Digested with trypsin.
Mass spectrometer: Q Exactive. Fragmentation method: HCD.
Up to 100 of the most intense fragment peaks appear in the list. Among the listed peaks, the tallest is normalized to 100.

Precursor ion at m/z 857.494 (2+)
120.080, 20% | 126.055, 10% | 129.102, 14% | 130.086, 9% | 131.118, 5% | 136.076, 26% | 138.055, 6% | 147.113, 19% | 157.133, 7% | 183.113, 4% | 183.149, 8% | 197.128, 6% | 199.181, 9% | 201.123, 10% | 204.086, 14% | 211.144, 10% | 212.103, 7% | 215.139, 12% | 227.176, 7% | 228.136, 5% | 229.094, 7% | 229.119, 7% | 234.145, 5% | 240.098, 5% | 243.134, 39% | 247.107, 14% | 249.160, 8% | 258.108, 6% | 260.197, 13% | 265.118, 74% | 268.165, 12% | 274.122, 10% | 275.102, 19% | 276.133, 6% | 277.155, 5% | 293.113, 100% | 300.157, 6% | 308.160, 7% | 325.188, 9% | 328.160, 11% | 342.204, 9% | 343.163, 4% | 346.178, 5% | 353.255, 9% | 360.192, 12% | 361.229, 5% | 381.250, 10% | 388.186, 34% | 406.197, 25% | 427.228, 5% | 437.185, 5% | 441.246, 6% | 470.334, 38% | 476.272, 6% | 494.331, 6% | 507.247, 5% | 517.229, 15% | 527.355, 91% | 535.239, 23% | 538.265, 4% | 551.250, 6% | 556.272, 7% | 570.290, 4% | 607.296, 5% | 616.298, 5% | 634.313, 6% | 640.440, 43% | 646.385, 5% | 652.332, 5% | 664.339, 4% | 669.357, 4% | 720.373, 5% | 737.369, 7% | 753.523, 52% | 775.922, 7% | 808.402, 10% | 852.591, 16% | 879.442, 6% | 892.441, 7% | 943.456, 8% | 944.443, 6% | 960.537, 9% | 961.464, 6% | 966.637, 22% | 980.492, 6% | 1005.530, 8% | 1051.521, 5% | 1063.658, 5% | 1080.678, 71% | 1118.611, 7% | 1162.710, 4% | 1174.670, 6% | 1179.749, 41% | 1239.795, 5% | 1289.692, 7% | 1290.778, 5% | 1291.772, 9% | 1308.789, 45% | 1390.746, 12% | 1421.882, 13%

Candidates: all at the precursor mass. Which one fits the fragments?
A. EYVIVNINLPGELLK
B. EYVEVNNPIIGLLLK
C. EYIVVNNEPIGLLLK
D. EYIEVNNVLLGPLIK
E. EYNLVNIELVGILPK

D, sequence EYIEVNNVLLGPLIK. b and y ions that find a matching peak: 4 for A, 4 for B, 8 for C, 17 for D and 5 for E.

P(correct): 0.99
Assigned peaks:
147.113 → y1 +K
260.197 → y2 +I
470.334 → y4 +PL
527.355 → y5 +G
640.440 → y6 +L
753.523 → y7 +L
852.591 → y8 +V
966.637 → y9 +N
1080.678 → y10 +N
1179.749 → y11 +V
1308.789 → y12 +E
1421.882 → y13 +I
293.113 → b2 +EY
406.197 → b3 +I
535.239 → b4 +E
634.313 → b5 +V
961.464 → b8 +NNV
129.102 → y1-H2O
130.086 → y1-NH3
1063.658 → y10-NH3
1162.710 → y11-NH3
1290.778 → y12-H2O
1291.772 → y12-NH3
646.385 → y12-NH3++
275.102 → b2-H2O
388.186 → b3-H2O
517.229 → b4-H2O
616.298 → b5-H2O
943.456 → b8-H2O
944.443 → b8-NH3
265.118 → a2
507.247 → a4
183.149 → int PL-CO
199.181 → int LL-CO
201.123 → int EV-CO
211.144 → int PL
215.139 → int IE-CO
227.176 → int LL
229.094 → int NN
229.119 → int EV
243.134 → int IE
249.160 → int YI-CO
268.165 → int LGP
277.155 → int YI
328.160 → int VNN
342.204 → int IEV
343.163 → int EVN
381.250 → int LLGP
427.228 → int VNNV
441.246 → int NNVL
136.076 → immonium Y